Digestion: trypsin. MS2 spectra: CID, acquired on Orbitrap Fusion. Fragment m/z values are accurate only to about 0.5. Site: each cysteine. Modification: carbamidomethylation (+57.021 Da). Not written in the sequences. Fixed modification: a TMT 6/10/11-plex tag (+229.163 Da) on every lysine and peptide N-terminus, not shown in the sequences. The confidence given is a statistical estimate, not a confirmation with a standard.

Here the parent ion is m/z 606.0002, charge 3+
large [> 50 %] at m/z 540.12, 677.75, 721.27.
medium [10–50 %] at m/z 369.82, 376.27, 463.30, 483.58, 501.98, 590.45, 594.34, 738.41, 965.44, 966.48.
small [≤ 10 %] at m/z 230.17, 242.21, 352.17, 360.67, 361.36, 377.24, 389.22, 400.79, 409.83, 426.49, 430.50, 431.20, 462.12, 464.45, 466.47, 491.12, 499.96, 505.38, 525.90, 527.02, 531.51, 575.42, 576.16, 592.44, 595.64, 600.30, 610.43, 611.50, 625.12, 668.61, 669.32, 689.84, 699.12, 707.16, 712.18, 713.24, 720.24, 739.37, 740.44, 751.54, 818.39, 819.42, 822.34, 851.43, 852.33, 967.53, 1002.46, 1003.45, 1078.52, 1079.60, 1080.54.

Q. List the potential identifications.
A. MNQSQFIQFSK (confident, 99%)

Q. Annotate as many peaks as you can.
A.
| m/z | ion |
|---|---|
| 376.27 | y1 |
| 463.30 | y2 |
| 610.43 | y3 |
| 738.41 | y4 |
| 369.82 | y4^2 |
| 426.49 | y5^2 |
| 499.96 | y6^2 |
| 818.39 | b5 |
| 965.44 | b6 |
| 483.58 | b6^2 |
| 1078.52 | b7 |
| 540.12 | b7^2 |
| 677.75 | b9^2 |
| 721.27 | b10^2 |
| 592.44 | y3-H2O |
| 712.18 | b10-H2O^2 |
| 377.24 | y1+i |
| 464.45 | y2+i |
| 739.37 | y4+i |
| 966.48 | b6+i |

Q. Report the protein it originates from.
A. TBC1 domain family member 8B (TBC1D8B, Q0IIM8), residues 987 to 997.

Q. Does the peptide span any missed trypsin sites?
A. Zero missed sites.

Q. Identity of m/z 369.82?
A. The ion observed at m/z 369.82 is y4^2. It represents the last 4 residues (QFSK), charge 2+.